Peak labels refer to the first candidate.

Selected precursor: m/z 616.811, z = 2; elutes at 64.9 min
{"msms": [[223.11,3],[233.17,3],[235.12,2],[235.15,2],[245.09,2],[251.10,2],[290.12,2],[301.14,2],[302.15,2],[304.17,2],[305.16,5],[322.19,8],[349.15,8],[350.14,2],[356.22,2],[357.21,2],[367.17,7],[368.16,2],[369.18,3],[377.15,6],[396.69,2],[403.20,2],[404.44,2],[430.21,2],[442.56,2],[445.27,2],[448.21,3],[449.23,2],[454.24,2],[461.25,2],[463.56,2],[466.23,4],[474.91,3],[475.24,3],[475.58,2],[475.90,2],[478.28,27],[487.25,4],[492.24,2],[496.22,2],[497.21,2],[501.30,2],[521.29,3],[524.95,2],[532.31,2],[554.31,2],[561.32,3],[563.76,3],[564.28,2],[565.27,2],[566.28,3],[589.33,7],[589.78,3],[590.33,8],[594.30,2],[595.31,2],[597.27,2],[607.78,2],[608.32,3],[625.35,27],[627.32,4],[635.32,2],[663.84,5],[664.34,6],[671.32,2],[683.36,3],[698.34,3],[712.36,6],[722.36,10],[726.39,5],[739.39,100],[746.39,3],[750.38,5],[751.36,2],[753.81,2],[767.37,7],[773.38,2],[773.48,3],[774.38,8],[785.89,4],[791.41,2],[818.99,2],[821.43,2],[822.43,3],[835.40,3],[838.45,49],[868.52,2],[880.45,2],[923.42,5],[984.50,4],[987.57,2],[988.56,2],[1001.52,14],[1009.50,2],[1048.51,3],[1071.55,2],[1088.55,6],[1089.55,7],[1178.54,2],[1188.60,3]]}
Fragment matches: 322.19 is y2 +FR, 478.28 is y4 +GV, 625.35 is y5 +F, 739.39 is y6 +N, 838.45 is y7 +V, 1001.52 is y8 +Y, 1088.55 is y9 +S, 305.16 is y2-NH3, 461.25 is y4-NH3, 608.32 is y5-NH3, 722.36 is y6-NH3, 821.43 is y7-NH3, 984.50 is y8-NH3, 564.28 is y10-H2O^2+, 377.15 is b4-H2O, 223.11 is internal-SY-CO, 251.10 is internal-SY, 304.17 is internal-FGV, 1089.55 is y9 13C
Leading candidate: SGSYVNFGVFR, probability 99%
Mods: none | Chemical formula: C57H81N15O16 | Matched intensity: 53% | Taxon: Homo sapiens | Precursor neutral mass: 1231.607 Da | Peptide ends: one end was not made by the enzyme

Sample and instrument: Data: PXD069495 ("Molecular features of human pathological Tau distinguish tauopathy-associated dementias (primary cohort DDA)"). The sample was prepared from Homo sapiens. Conditions of this sample: material: cerebral cortex; clinical group: Alzheimer disease; extract: sarkosyl-insoluble fraction. The protease used was trypsin. Source instrument: timsTOF Pro.